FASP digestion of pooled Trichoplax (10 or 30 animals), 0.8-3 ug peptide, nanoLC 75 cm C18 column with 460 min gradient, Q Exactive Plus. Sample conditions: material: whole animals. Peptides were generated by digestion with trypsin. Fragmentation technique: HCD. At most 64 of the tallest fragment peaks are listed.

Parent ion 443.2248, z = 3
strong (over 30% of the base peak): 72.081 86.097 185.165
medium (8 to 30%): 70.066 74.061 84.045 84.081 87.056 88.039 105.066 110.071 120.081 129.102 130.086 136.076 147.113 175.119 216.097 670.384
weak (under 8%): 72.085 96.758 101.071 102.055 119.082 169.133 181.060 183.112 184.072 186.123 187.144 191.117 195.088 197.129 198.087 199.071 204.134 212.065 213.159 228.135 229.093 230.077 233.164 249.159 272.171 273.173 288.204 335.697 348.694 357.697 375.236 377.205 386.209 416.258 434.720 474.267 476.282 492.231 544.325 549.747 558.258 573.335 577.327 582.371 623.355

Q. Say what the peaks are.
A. y1 at 175.12 | y2 at 288.20 | y3 at 375.24 | y4 at 476.28 | y5 at 577.33 | y6 2+ at 357.70 | y7 2+ at 386.21 | y10 2+ at 558.26 | b2 at 213.16 | y6-H2O 2+ at 348.69 | y7-H2O 2+ at 377.21 | y8-H2O 2+ at 434.72 | y9-H2O 2+ at 492.23 | y10-NH3 2+ at 549.75 | a2 at 185.17 | int(GH) at 195.09 | int(LN) at 228.14 | int(ND) at 230.08 | immonium V at 72.08 | immonium T at 74.06 | immonium L/I at 86.10 | immonium N at 87.06 | immonium D at 88.04 | immonium H at 110.07

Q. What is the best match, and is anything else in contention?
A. {"VLNDDGHTTSIR": "secure, 99%"}

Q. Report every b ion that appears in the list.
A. b2.